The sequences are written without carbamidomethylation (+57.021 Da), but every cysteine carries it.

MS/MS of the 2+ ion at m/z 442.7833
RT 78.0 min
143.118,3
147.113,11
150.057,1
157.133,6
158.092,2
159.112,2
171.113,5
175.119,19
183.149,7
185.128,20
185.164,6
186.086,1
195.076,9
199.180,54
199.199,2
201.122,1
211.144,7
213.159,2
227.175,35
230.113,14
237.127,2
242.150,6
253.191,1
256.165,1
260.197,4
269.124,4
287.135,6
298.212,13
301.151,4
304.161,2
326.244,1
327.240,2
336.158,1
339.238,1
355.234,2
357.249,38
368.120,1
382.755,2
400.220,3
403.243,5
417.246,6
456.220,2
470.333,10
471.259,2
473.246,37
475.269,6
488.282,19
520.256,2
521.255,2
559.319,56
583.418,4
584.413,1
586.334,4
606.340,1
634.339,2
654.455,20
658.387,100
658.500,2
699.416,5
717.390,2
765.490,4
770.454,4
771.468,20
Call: ILVAAIER
Est. probability: 0.99
Chemical formula: C40H73N11O11
Monoisotopic mass: 883.5491 Da
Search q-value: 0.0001
Protein: Ethanolamine utilization protein EutJ (B9G79_02545, A0A1Z3N4X3)
Protein positions: 310-317
Organism: Bdellovibrio bacteriovorus
Neutral mass: 883.552 Da
Peak identities: 143.118 (int. VA-CO) | 157.133 (int. AI-CO) | 158.092 (y1-NH3) | 171.113 (int. VA) | 175.119 (y1) | 185.128 (int. AI) | 185.164 (int. LV-CO) | 199.180 (a2) | 213.159 (int. LV) | 227.175 (b2) | 242.150 (int. VAA) | 256.165 (int. AAI) | 287.135 (y2-NH3) | 304.161 (y2) | 326.244 (b3) | 355.234 (int. LVAA) | 400.220 (y3-NH3) | 417.246 (y3) | 471.259 (y4-NH3) | 488.282 (y4) | 559.319 (y5) | 658.387 (y6) | 771.468 (y7)

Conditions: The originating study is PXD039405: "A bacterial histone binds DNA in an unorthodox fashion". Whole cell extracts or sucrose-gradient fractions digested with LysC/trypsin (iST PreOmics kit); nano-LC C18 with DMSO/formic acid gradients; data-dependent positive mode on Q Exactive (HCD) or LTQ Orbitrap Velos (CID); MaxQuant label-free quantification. Peptides were produced with trypsin as the protease. Spectra were acquired by HCD fragmentation.